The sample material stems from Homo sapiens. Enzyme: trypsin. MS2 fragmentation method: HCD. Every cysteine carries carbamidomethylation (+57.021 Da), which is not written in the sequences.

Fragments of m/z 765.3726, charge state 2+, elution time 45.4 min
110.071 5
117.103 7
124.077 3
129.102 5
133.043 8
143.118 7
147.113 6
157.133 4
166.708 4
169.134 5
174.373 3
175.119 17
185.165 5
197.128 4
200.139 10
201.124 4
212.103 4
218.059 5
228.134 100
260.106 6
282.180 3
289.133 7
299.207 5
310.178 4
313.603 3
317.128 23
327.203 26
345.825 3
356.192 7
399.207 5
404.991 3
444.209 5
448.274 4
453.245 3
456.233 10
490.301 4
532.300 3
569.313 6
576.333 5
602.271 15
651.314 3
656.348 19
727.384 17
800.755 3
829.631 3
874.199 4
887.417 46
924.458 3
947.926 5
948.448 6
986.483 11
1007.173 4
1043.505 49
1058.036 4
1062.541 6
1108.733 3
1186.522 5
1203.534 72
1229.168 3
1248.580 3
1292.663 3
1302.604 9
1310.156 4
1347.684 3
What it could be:
- [Carbamyl]-ALVCGVCASLGSHR 99%
PTMs: carbamylation on the N-terminus
Chemical formula: C61H104N22O20S2
Theoretical neutral mass: 1528.7239 Da
Mass error: +4.4 ppm
Explained intensity: 73%
Bonds covered: 11 of 13
Protein: Tripartite motif-containing protein 72 (TRIM72, Q6ZMU5)
Protein positions: 102-115
Organism: Homo sapiens
Order not fixed by the main ion series: A1-L2, S12-H13
Peak identities:
mz,ion
175.119,y(1)+
399.207,y(3)+
456.233,y(4)+
569.313,y(5)+
656.348,y(6)+
727.384,y(7)+
887.417,y(8)+
444.209,y(8)++
986.483,y(9)+
1043.505,y(10)+
1203.534,y(11)+
602.271,y(11)++
1302.604,y(12)+
228.134,b(2)+
327.203,b(3)+
200.139,a(2)+
299.207,a(3)+
201.124,int(SL)
218.059,int(CG)
260.106,int(VC)
317.128,int(VCG)
110.071,imm H
133.043,imm C(cam)